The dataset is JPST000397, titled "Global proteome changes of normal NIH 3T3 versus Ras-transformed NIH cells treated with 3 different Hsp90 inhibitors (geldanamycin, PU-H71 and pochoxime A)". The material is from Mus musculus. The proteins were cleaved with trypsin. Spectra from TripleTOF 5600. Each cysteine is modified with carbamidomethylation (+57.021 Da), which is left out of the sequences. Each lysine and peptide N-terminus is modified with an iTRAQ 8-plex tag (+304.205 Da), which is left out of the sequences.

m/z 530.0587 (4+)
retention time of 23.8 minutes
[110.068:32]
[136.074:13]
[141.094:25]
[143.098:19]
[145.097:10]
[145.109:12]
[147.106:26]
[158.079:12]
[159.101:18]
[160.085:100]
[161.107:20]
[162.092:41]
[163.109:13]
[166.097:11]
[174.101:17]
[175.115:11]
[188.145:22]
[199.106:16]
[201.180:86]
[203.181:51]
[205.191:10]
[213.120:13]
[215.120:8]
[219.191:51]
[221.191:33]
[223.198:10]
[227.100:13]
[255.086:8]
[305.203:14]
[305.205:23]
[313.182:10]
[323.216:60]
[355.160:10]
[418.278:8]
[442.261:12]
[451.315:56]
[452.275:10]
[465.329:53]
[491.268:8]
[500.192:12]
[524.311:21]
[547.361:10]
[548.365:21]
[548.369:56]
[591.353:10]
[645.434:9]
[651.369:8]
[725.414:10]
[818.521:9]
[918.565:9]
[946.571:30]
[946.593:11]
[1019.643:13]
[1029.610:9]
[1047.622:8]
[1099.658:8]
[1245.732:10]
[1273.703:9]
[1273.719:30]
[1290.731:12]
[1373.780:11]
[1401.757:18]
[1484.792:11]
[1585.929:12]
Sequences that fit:
1) FRPLQTPEQAPPK - 0.99
Mods: only the fixed ones; Formula: C83[13C]14H157N25[15N]2O25; Calculated monoisotopic mass: 2116.2254 Da; Precursor error: -9.3 ppm; Explained intensity: 26%; Bond coverage: 9 of 12; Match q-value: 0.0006; From protein: Ribosomal RNA-processing protein 8 (Rrp8, Q9DB85); Protein positions: 203-215; Order not shown by the fragments: R2-L4, P7-E8
Fragment assignments: 323.216 -> y3 2+; 355.160 -> internal PEQ; 451.315 -> y1; 452.275 -> b1; 524.311 -> b6 2+; 548.369 -> y2; 591.353 -> b2-NH3; 645.434 -> y3; 818.521 -> b4; 946.571 -> b5; 1029.610 -> b6-H2O; 1047.622 -> b6; 1273.719 -> b8; 1373.780 -> a9; 1401.757 -> b9